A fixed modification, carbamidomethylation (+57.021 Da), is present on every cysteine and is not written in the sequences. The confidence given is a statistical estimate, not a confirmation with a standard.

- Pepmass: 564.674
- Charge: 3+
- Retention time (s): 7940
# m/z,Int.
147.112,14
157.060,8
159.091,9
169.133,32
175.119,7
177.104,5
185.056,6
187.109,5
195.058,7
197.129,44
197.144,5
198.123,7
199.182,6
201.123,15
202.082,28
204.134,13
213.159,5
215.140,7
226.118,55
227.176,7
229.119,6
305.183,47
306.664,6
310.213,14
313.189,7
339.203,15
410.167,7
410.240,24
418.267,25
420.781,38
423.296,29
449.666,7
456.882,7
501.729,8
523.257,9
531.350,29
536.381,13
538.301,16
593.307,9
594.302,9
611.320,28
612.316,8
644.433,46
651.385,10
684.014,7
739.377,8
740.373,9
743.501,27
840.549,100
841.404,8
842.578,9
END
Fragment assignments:
147.112	y1
204.134	y2
305.183	y3
418.267	y4
531.350	y5
644.433	y6
743.501	y7
840.549	y8
420.781	y8²⁺
202.082	b2
611.320	b6
739.377	b7
187.109	y2-NH3
201.123	y4-NH3²⁺
185.056	b2-NH3
410.167	b4-NH3
523.257	b5-NH3
593.307	b6-H2O
169.133	int(PV-CO)
197.129	int(PV)
198.123	int(PQ-CO)
199.182	int(IL-CO)
213.159	int(VI)
215.140	int(LT)
226.118	int(PQ)
227.176	int(IL)
310.213	int(LPV)
313.189	int(QLA)
339.203	int(PQL)
410.240	int(PQLA)
423.296	int(LPVI)
536.381	int(PVILL)
538.301	int(PQLAQ)
651.385	int(PQLAQL)
Proposed sequence: SNPQLAQLPVILLTGK (very strong, 99%)
Modified residues: none
Bond coverage: 11 of 15
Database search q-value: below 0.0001
Protein: Two-component system sensor histidine kinase/response regulator, hybrid ('one-component system') (afsQ, Q6MHL4)
Position in protein: 70-85
Taxon: Bdellovibrio bacteriovorus
Neutral mass: 1691.000 Da

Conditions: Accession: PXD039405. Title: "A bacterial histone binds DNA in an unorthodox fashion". Recorded for this sample: organism: Bdellovibrio bacteriovorus; material: cells; extract: whole cell extract; method: Q Exactive, HCD, 120 min gradient. Protease for the digest: trypsin. These are HCD spectra.